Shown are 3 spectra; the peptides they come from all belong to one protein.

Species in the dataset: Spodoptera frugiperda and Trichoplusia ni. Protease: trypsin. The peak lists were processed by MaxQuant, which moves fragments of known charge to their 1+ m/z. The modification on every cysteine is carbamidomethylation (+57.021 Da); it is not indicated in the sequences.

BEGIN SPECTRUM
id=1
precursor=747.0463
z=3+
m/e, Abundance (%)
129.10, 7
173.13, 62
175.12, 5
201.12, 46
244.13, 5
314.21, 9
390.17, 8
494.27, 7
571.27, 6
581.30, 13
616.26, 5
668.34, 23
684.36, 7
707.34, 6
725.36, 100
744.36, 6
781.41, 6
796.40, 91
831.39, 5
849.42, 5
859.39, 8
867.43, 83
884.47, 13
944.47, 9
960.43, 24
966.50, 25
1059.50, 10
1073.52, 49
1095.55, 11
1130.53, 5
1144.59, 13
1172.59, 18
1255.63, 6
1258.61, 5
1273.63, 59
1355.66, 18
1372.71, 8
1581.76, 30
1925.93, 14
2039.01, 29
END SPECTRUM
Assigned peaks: 173.13: a(2), 175.12: y(1), 201.12: b(2), 244.13: DK internal, 314.21: b(3), 390.17: EPY internal, 494.27: y(4), 581.30: y(5), 616.26: PEPYE internal, 668.34: y(6), 707.34: y(7)-H2O, 725.36: y(7), 796.40: y(8), 849.42: y(9)-H2O, 867.43: y(9), 884.47: b(8), 966.50: y(10), 1095.55: y(11), 1144.59: b(10), 1255.63: b(11)-H2O, 1258.61: y(12), 1273.63: b(11), 1355.66: y(13), 1372.71: b(12), 1581.76: y(15), 1925.93: y(18), 2039.01: y(19)
Peptide call: TVITDKPEPYEVAAGSSATFR
How sure: very strong

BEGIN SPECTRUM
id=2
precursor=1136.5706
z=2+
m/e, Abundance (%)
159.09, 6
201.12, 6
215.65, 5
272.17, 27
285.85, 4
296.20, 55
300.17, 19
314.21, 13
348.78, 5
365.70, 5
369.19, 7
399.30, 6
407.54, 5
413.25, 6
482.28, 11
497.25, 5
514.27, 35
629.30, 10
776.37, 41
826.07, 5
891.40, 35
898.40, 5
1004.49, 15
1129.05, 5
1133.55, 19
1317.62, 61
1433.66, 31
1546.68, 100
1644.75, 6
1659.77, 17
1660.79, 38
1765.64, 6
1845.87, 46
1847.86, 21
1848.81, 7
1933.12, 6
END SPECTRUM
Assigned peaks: 159.09: W immonium, 201.12: b(2), 272.17: y(2), 296.20: b(3)-H2O, 300.17: IW internal, 314.21: b(3), 497.25: y(4)-NH3, 514.27: y(4), 629.30: y(5), 776.37: y(6), 891.40: y(7), 1004.49: y(8), 1317.62: y(11), 1546.68: y(13), 1659.77: y(14), 1845.87: y(15)
Peptide call: LSIIWLNDGQQIDFDNQPR
How sure: very strong

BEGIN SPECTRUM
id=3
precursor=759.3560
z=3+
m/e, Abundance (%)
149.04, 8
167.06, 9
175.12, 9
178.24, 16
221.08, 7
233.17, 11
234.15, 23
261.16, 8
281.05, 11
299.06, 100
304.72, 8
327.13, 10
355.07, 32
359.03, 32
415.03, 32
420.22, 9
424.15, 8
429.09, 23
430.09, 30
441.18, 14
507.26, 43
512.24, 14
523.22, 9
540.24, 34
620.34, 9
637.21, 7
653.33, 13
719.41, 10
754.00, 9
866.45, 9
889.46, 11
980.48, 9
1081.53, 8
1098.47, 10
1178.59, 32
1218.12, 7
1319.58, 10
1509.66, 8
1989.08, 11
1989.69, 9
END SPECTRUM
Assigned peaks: 234.15: y(2), 327.13: b(3), 420.22: y(3), 424.15: b(4)-NH3, 441.18: b(4), 507.26: y(4), 512.24: a(5), 523.22: b(5)-NH3, 540.24: b(5), 620.34: y(5), 653.33: b(6), 719.41: y(6), 866.45: y(7), 980.48: y(8), 1081.53: y(9), 1098.47: b(11), 1178.59: y(10)
Peptide call: NPDNVIGEGSDPTNM[+15.9949]VISWSK
How sure: very strong

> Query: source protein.
Hemolin (LOC113502124, A0A7E5WF33, Trichoplusia ni).

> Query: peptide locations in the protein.
TVITDKPEPYEVAAGSSATFR (515-535), LSIIWLNDGQQIDFDNQPR (546-564), NPDNVIGEGSDPTNMVISWSK (710-730).

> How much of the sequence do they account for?
5% of the sequence (61 out of 1245 residues).